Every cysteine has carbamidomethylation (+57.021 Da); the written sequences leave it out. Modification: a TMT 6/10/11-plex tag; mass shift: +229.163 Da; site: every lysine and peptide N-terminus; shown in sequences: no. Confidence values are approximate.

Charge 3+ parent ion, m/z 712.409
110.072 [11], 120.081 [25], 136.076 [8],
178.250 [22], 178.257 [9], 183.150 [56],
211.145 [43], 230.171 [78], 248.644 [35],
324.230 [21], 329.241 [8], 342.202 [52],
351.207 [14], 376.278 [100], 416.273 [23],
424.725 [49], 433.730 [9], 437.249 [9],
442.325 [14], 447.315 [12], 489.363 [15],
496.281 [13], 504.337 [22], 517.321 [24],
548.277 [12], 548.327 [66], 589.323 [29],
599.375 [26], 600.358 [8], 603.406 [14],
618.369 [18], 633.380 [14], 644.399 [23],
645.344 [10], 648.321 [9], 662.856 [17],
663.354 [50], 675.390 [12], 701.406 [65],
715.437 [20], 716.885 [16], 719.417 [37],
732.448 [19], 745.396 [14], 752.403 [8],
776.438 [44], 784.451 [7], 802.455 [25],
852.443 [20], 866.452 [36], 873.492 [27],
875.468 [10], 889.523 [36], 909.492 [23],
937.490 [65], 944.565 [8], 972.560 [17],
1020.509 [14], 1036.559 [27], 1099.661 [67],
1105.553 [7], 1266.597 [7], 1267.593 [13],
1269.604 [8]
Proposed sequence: SVTTTM[Oxidation]AVPILLDGDK, 0.99
Elemental formula: C88[13C]8H165N19[15N]2O30S
Monoisotopic mass: 2134.1961 Da
Matched intensity: 63%
Bonds covered: 12 of 15
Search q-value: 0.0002
Order not fixed by the main ion series: S1-V2, P9-I10, G14-D15
Peak assignments: 183.150 (internal PI-CO), 211.145 (internal PI), 230.171 (whole tag), 324.230 (internal PIL), 342.202 (internal LLD), 376.278 (y1), 416.273 (b2), 517.321 (b3), 548.327 (y3), 600.358 (b4-H2O), 618.369 (b4), 645.344 (y4-H2O), 663.354 (y4), 701.406 (b5-H2O), 719.417 (b5), 776.438 (y5), 802.455 (b6-CH4SO), 866.452 (b6), 873.492 (b7-CH4SO), 889.523 (y6), 909.492 (a7), 937.490 (b7), 972.560 (b8-CH4SO), 1036.559 (b8), 1099.661 (y8)

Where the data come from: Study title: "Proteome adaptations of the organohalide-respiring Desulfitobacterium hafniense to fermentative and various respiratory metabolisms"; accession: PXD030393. Source species: Desulfitobacterium hafniense DCB-2. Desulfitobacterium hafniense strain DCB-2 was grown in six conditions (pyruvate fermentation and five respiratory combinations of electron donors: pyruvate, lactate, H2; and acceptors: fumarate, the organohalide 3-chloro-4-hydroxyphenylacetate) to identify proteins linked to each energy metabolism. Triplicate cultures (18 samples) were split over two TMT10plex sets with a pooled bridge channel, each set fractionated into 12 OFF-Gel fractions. The sample: strain: DCB-2; material: cells; extract: OFF-Gel peptide fraction; fraction: 02. The proteins underwent trypsin digestion. Instrument used: Orbitrap Fusion Lumos. Fragmentation used: HCD.